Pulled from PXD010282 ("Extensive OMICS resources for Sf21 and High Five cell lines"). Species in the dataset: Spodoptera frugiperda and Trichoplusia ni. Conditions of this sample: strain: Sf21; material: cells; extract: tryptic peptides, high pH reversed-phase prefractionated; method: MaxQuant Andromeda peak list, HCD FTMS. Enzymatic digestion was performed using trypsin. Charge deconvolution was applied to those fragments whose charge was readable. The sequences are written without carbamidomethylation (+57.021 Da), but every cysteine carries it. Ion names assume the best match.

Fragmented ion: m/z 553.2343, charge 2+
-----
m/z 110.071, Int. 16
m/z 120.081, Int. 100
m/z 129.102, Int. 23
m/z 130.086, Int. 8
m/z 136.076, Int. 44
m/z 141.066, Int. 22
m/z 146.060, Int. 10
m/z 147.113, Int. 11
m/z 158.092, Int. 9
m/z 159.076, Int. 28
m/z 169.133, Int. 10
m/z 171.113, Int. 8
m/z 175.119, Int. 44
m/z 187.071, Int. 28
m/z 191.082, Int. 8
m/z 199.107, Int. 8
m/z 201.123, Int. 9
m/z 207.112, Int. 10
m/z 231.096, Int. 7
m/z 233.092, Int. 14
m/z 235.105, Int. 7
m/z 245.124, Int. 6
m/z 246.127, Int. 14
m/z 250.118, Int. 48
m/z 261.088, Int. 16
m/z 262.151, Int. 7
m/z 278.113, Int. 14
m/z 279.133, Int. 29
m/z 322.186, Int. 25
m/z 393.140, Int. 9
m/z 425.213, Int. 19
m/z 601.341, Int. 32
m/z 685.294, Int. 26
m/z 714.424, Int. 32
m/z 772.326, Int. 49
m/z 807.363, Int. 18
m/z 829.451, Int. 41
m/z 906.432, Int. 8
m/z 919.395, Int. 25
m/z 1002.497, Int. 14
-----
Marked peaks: 175.119 = y(1)+ +R, 262.151 = y(2)+ +S, 425.213 = y(3)+ +Y, 685.294 = y(5)+ +ME, 772.326 = y(6)+ +S, 919.395 = y(7)+ +F, 187.071 = b(2)+ +GE, 158.092 = y(1)-NH3+, 245.124 = y(2)-NH3+, 159.076 = a(2)+, 207.112 = internal-FS-CO, 235.105 = internal-FS, 261.088 = internal-ME, 120.081 = imm. F, 136.076 = imm. Y
Peptide call: GEFSMEYSR, very high
Modifications: none
Chemical formula: C47H68N12O17S
Theoretical neutral mass: 1104.4546 Da
Precursor error: -0.5 ppm
Cleavages seen: 6 of 8
Observed mass: 1104.454 Da